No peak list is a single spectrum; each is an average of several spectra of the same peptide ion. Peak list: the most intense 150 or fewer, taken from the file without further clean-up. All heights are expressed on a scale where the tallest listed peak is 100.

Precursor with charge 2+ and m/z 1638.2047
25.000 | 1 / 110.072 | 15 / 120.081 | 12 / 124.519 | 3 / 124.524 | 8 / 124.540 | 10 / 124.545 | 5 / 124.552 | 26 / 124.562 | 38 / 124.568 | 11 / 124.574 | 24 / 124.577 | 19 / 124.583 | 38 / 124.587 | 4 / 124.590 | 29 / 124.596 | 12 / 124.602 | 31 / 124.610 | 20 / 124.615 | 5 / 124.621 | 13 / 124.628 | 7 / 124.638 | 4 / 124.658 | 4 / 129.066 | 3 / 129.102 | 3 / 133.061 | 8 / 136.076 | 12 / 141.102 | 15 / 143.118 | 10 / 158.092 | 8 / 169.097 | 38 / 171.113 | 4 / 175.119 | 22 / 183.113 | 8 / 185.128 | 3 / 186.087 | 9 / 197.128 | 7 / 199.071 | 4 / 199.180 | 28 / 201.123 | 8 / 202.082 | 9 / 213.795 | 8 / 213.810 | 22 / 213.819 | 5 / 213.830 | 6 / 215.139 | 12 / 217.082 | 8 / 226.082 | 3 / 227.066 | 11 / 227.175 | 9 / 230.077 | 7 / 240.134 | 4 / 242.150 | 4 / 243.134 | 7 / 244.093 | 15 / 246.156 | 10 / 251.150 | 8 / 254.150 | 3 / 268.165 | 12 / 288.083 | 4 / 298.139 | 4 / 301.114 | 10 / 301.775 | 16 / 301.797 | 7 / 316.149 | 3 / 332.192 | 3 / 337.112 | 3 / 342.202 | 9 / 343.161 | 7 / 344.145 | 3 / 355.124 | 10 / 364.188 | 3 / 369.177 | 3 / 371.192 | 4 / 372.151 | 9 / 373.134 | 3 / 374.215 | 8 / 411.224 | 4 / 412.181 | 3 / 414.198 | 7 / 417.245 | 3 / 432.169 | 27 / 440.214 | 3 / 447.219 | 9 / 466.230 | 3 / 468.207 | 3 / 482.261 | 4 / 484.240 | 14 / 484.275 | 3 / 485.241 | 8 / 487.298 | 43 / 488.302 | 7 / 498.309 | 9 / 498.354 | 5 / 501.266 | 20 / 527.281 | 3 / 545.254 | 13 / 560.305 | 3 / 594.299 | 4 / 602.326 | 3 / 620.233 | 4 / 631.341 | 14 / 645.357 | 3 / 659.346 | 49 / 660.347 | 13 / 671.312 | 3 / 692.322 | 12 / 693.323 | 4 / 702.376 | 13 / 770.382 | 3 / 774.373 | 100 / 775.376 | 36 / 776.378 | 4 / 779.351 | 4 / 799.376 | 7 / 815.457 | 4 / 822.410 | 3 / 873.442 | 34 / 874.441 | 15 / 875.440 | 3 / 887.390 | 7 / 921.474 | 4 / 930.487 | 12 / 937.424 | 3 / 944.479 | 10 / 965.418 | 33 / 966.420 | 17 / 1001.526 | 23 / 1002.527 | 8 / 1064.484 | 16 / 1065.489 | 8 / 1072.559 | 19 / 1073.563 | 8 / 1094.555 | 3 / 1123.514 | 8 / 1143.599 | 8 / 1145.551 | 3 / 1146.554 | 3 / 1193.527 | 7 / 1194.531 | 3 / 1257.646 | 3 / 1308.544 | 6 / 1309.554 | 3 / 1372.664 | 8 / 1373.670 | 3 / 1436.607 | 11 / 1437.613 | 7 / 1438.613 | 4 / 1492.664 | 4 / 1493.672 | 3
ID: YMHLFSGEVEDQPAVT[Phospho]DMSNAVDGDLQAR, fairly high, 95%
Modified residues: phosphorylation on T16
Elemental formula: C135H208N37O52PS2
Calculated monoisotopic mass: 3274.3948 Da
Backbone bonds with an ion: 19 of 28
From protein: UPF0502 protein YceH (yceH, P29217)
Order not shown by the fragments: Y1-H3, G7-E8, P13-M18, S19-N20
Peaks accounted for:
- y7, 774.373
- y6, 659.346
- y4, 487.298
- y7 isotope, 775.376
- y8, 873.442
- b8, 965.418
- b3, 432.169
- y1, 175.119
- b8 isotope, 966.420
- b9, 1064.484
- y8 isotope, 874.441
- imm. H, 110.072
- y6 isotope, 660.347
- b4, 545.254
- imm. F, 120.081
- imm. Y, 136.076
- b5, 692.322
- PAV internal, 268.165
- b12, 1436.607
- y9, 944.479
- y2, 246.156
- EDQ-H2O internal, 355.124
- y1-NH3, 158.092
- y3, 374.215
- b9 isotope, 1065.489
- y4 isotope, 488.302
- GDLQ internal, 414.198
- b12 isotope, 1437.613
- AVDG internal, 343.161
- b10, 1193.527
- b11, 1308.544
- DGD internal, 288.083
- b6, 779.351
- b5 isotope, 693.323
- b12 2nd isotope, 1438.613
- y7 2nd isotope, 776.378
- y5, 602.326
- b10 isotope, 1194.531
- DQPA internal, 412.181
- a8, 937.424
- VED internal, 344.145
- y11 isotope, 1146.554
- b11 isotope, 1309.554
- EDQ internal, 373.134
- y8 2nd isotope, 875.440
- y11, 1145.551

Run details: The specimen is from Escherichia coli. MS/MS fragmentation: HCD.